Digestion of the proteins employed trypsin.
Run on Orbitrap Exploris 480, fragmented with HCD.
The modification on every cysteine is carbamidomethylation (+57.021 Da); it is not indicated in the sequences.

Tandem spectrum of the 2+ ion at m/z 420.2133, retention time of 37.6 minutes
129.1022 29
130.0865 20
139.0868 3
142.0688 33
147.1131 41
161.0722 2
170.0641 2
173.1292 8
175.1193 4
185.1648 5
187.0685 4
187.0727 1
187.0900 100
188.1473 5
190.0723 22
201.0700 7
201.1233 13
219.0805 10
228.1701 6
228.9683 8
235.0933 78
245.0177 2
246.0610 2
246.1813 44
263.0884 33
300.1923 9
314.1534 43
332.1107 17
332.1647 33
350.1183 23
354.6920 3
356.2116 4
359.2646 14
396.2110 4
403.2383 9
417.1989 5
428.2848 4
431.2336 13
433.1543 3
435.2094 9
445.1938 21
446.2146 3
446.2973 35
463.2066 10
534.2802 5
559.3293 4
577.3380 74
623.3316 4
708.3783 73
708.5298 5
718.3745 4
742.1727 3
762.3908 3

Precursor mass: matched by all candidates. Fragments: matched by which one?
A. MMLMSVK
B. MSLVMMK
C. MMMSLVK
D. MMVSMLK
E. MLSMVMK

Option: C; peptide: MMMSLVK. Tally of matched b and y ions: 6 for A, 6 for B, 8 for C, 5 for D and 5 for E.

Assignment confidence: secure
Annotated peaks: 235.0933: a2, 577.3380: y5, 708.3783: y6, 246.1813: y2, 314.1534: internal MSL-H2O, 147.1131: y1, 446.2973: y4, 332.1647: internal MSL, 263.0884: b2, 129.1022: y1-H2O, 350.1183: internal MMS, 130.0865: y1-NH3, 332.1107: internal MMS-H2O, 359.2646: y3, 431.2336: internal MSLV, 201.1233: internal SL, 463.2066: internal MMSL, 219.0805: internal MS, 300.1923: internal SLV, 173.1292: internal SL-CO, 201.0700: internal MS-H2O, 228.1701: y2-H2O, 559.3293: y5-H2O, 428.2848: y4-H2O, 354.6920: y6²⁺